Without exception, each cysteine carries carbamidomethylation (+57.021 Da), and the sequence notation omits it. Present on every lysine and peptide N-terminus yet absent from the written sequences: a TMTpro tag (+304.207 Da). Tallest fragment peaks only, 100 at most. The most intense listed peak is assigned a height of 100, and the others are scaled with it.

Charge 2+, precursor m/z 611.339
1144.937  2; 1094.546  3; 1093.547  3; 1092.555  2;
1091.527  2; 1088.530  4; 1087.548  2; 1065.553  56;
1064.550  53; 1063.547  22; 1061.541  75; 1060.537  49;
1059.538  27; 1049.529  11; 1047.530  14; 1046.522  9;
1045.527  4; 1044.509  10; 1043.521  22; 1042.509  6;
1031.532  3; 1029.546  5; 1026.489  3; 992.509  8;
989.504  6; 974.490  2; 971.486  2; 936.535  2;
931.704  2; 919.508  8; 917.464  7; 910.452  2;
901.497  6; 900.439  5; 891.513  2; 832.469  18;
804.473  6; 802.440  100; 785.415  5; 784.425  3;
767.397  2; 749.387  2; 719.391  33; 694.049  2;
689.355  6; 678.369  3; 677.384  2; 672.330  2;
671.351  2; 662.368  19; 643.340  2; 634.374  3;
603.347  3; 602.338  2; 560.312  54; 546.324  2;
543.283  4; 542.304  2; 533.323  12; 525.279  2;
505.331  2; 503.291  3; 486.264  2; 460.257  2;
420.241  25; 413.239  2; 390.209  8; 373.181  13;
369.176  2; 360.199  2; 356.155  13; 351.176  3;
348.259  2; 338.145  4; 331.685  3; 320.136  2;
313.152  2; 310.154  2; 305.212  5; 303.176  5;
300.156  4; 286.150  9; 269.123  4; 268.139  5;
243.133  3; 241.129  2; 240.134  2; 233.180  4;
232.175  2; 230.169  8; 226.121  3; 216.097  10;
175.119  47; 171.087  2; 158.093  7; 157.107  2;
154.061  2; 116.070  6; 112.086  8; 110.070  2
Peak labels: y1 175.12 | y2 303.18 | y3 390.21 | y4 503.29 | y5 560.31 | y6 689.36 | y7 802.44 | b1 420.24 | b2 533.32 | b3 662.37 | b4 719.39 | b5 832.47 | b6 919.51 | y1-H2O 157.11 | y1-NH3 158.09 | y2-NH3 286.15 | y3-NH3 373.18 | y4-NH3 486.26 | y5-H2O 542.30 | y5-NH3 543.28 | y6-H2O 671.35 | y6-NH3 672.33 | y7-H2O 784.43 | y7-NH3 785.42 | b6-H2O 901.50 | b7-H2O 1029.55 | a2 505.33 | a3 634.37 | a5 804.47 | a6 891.51 | precursor-H2O++ 602.34 | int. SQ 216.10 | int. LE 243.13 | int. LEG 300.16 | int. LEGL 413.24 | Imm-R-NH3 112.09 | whole tag 305.21
Best hit: DLEGLSQR [0.99]
From protein: Myosin-9 (MYH9, P35579)
Residues: 1393-1400
Species: Homo sapiens
Measured neutral mass: 1220.663 Da

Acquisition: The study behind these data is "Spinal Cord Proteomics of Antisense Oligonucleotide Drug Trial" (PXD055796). organism=Homo sapiens. The sample: run type: fraction series; material: spinal cord tissue; extract: high-pH reversed-phase peptide fraction; fraction: 55. Proteins were cut into peptides with trypsin. Tandem mass spectra were obtained on Orbitrap Astral by means of HCD fragmentation.